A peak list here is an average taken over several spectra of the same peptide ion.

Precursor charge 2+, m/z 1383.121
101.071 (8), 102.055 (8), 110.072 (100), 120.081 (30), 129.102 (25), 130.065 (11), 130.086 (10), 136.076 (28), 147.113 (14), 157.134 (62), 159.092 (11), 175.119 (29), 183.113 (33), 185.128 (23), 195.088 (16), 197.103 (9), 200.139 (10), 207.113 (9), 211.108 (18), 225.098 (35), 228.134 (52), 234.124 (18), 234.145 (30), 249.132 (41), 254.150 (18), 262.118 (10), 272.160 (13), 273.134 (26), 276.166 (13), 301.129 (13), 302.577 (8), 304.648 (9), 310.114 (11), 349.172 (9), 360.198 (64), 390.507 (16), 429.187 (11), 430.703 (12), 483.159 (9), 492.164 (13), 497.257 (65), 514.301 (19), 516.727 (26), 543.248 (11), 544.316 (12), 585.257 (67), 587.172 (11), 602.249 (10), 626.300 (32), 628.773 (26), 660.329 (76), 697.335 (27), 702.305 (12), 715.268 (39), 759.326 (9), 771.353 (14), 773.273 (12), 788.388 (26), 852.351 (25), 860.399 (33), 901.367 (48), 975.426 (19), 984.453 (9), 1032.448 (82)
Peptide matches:
  M[Oxidation]LDAGMNVMRLNFSHGDYAEHGQR	55%
  MLDAGMNVM[Oxidation]RLNFSHGDYAEHGQR	20%
  MLDAGM[Oxidation]NVMRLNFSHGDYAEHGQR	15%
The peaks do not settle the modification site.
Species: Escherichia coli
Explained peaks under the best match:
101.071  immonium Q
102.055  immonium E
110.072  immonium H
120.081  immonium F
136.076  immonium Y
175.119  y1
310.114  internal HGD
360.198  y3
429.187  internal FSHG
497.257  y4
626.300  y5
697.335  y6
702.305  y12++
759.326  y13++
860.399  y7
975.426  y8
1032.448  y9

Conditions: The specimen is from Escherichia coli. Fragmented using HCD.